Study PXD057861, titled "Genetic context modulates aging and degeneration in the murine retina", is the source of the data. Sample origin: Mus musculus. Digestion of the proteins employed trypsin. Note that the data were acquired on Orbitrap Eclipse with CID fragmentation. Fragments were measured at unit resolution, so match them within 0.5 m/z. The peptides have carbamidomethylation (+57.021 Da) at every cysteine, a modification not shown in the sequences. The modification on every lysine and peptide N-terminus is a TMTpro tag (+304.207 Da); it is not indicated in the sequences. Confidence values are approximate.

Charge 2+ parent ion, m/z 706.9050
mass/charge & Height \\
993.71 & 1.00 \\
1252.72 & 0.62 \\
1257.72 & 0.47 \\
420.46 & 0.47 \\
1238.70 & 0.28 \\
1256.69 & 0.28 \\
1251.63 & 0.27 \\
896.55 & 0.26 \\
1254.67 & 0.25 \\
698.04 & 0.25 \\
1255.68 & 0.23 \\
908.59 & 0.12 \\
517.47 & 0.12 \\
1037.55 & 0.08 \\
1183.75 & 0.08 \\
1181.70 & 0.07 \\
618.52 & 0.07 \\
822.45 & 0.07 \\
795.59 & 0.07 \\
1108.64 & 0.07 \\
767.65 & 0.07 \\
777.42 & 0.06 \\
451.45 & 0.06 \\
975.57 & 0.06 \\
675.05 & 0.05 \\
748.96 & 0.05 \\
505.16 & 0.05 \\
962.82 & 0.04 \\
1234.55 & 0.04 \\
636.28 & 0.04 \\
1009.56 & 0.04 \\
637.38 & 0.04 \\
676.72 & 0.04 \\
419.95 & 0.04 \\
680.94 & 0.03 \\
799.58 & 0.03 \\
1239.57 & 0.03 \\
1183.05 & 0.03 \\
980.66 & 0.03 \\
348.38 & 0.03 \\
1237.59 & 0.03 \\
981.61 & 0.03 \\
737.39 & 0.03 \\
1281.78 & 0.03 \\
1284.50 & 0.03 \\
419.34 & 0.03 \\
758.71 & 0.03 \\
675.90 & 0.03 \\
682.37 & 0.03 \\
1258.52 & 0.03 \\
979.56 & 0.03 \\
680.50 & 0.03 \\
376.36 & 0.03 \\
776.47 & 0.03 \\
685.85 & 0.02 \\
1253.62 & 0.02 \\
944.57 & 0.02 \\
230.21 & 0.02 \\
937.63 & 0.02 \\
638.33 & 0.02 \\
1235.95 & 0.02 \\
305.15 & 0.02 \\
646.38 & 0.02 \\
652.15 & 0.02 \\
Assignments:
420.46: b1+
451.45: y1+
517.47: b2+
618.52: b3+
698.04: precursor-H2O++
776.47: b5+
795.59: y4+
896.55: y5+
944.57: b6-H2O+
993.71: y6+
Plausible peptides: {"DPTGTWK": "very high"}
Formula: C52[13C]14H103N11[15N]4O18; Monoisotopic mass: 1411.7957 Da; Precursor error: -0.2 ppm; Intensity explained: 35%; Protein match: Cone-rod homeobox protein (Crx, O54751); Residues: 271-277; Protein's organism: Mus musculus; Neutral mass: 1411.795 Da; Order not fixed by the main ion series: G4-T5